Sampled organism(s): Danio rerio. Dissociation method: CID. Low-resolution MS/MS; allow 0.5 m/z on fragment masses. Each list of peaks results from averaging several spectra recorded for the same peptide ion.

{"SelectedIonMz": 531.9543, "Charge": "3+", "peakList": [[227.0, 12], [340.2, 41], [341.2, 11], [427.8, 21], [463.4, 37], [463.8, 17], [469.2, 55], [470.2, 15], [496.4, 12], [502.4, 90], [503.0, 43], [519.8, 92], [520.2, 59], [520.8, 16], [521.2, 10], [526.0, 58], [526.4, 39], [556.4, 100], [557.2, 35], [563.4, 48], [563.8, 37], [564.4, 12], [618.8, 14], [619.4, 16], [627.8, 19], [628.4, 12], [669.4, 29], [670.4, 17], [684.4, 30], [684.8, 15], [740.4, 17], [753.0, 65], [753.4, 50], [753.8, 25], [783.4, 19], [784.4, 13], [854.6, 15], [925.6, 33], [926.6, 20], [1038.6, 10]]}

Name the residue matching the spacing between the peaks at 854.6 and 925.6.
Delta = 71.0; match: alanine (A) (residue mass 71.0).

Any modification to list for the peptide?
No, none to report.

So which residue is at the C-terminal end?
The residue is alanine (A).

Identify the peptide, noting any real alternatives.
IDDLVGGLAALSELHA
Est. probability: 99%
Close rivals: none in contention

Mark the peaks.
mz,ion
227.0,y2+
340.2,y3+
427.8,b9++
469.2,y4+
470.2,y4+ 13C
519.8,y11++ or b11++
526.0,precursor-H2O+++
556.4,y5+ or b5+
563.4,b12++
618.8,b13-H2O++
627.8,b13++
669.4,y6+
684.4,b14++
740.4,y7+
753.0,b15++
783.4,b8+
854.6,b9+
925.6,b10+
926.6,b10+ 13C
1038.6,y11+ or b11+

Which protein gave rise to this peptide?
Hemoglobin subunit alpha (hbaa1, Q90487), residues 75 to 90.